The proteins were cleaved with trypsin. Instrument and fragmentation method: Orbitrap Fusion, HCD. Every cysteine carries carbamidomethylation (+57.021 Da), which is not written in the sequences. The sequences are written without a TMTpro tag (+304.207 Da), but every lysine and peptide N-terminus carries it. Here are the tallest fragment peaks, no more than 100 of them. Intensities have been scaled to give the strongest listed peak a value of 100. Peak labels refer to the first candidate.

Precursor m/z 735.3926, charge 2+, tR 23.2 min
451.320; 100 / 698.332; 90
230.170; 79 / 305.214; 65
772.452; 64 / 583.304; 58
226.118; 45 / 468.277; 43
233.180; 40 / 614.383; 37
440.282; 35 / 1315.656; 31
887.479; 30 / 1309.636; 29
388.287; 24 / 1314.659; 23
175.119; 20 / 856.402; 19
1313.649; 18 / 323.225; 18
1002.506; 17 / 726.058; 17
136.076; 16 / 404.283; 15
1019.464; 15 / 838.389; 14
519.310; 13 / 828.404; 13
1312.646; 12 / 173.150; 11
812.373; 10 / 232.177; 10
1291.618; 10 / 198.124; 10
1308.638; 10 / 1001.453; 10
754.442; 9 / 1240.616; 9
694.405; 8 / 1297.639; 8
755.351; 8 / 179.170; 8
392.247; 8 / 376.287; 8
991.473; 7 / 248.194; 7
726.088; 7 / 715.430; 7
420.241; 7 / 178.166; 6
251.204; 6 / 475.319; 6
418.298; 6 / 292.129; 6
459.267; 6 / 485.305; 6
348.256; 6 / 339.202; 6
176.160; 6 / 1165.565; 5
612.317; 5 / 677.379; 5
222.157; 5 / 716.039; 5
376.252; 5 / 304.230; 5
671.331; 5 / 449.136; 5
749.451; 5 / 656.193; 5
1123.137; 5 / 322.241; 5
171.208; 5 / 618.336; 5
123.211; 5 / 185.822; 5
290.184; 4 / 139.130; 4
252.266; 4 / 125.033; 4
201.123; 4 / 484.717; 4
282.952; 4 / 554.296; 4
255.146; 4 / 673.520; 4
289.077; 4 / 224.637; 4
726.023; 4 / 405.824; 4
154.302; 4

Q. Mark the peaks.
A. immonium Y 136.076 | intact tag 305.214 | a1 440.282 | y1 451.320 | b1 468.277 | b2 583.304 | y2 614.383 | b3 698.332 | y3 715.430 | y4-H2O 754.442 | b4 755.351 | y4 772.452 | a5 828.404 | b5-H2O 838.389 | b5 856.402 | y5 887.479 | a6 991.473 | b6-H2O 1001.453 | y6 1002.506 | b6 1019.464

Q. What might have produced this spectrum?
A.
1. YDDGTYK, 99%

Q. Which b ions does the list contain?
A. b1, b2, b3, b4, b5 and b6.